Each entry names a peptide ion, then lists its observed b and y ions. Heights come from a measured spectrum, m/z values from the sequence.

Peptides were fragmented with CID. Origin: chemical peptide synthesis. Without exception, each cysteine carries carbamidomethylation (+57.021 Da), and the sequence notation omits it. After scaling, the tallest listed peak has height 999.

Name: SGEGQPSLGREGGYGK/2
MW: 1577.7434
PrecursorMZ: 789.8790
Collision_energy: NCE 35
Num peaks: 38
274.103 27 b3
331.125 26 b4
367.198 22 y3
412.206 8 y8^2
424.219 47 y4
459.183 60 b5
481.241 50 y5
485.241 5 b10^2
512.265 5 y10^2
549.762 3 b11^2
556.236 14 b6
560.791 139 y11^2
578.273 7 b12^2
606.784 11 b13^2
610.283 30 y6
643.268 26 b7
653.331 261 y13^2
688.315 10 b14^2
716.826 32 b15^2
717.852 52 y14^2
746.363 47 y15^2
756.352 40 b8
766.384 40 y7
813.374 5 b9
823.406 151 y8
936.490 58 y9
969.475 32 b10
1023.522 57 y10
1098.517 63 b11
1120.575 999 y11
1155.539 24 b12
1212.560 30 b13
1248.633 11 y12
1305.655 17 y13
1375.624 72 b14
1432.645 35 b15
1434.697 2 y14
1491.719 1 y15

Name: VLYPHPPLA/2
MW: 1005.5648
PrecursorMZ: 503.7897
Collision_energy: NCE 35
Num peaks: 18
203.139 4 y2
213.160 353 b2
300.192 16 y3
316.182 2 y6^2
354.197 4 b6^2
376.223 183 b3
397.713 306 y7^2
454.255 44 y8^2
459.266 323 b8^2
473.276 36 b4
534.303 49 y5
610.335 44 b5
631.356 538 y6
707.388 4 b6
794.420 999 y7
804.440 9 b7
907.504 26 y8
917.524 16 b8

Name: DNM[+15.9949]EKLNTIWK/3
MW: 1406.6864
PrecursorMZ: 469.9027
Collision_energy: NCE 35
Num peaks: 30
147.113 50 y1
167.100 13 y2^2
230.077 111 b2
274.166 33 y4^2
317.629 35 b5^2
331.187 55 y5^2
333.192 151 y2
374.171 71 b6^2
377.113 80 b3
387.729 115 y6^2
431.192 510 b7^2
446.276 512 y3
451.777 999 y7^2
481.716 39 b8^2
506.155 47 b4
516.298 505 y8^2
538.258 53 b9^2
547.324 312 y4
589.816 638 y9^2
631.298 602 b10^2
634.250 79 b5
646.837 260 y10^2
661.367 270 y5
747.334 31 b6
774.451 53 y6
861.377 12 b7
902.546 2 y7
962.425 6 b8
1031.588 7 y8
1075.509 8 b9

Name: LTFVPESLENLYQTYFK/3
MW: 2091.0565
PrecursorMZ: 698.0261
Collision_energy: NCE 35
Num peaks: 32
215.139 63 b2
229.126 9 y3^2
294.181 55 y2
343.679 20 y5^2
362.207 43 b3
425.211 11 y6^2
457.245 55 y3
461.276 192 b4
481.753 33 y7^2
538.774 23 y8^2
558.292 66 y4
558.329 66 b5
603.295 61 y9^2
659.838 61 y10^2
686.351 999 y5
687.371 118 b6
703.354 9 y11^2
767.875 90 y12^2
774.403 56 b7
849.414 179 y6
865.935 66 y14^2
939.470 491 y15^2
962.498 16 y7
989.993 65 y16^2
1016.530 14 b9
1076.541 22 y8
1130.573 71 b10
1205.584 85 y9
1243.657 35 b11
1405.700 2 y11
1406.720 8 b12
1798.890 7 b15

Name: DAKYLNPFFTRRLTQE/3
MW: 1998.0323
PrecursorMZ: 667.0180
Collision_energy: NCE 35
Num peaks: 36
187.071 1 b2
276.119 11 y2
296.160 1 b5^2
315.166 17 b3
353.182 1 b6^2
377.167 3 y3
475.243 1 b8^2
478.230 84 b4
490.251 13 y4
525.788 5 y8^2
591.314 30 b5
599.301 116 b10^2
599.322 116 y9^2
646.352 8 y5
647.849 110 y10^2
677.351 3 b11^2
704.870 176 y11^2
705.357 183 b6
755.402 4 b12^2
761.412 951 y12^2
802.409 4 b7
802.453 4 y6
811.944 6 b13^2
842.944 999 y13^2
862.468 5 b14^2
903.501 3 y7
906.991 166 y14^2
926.497 8 b15^2
949.478 3 b8
1050.569 1 y8
1096.546 1 b9
1197.594 1 b10
1197.637 1 y9
1294.690 1 y10
1353.695 1 b11
1521.817 1 y12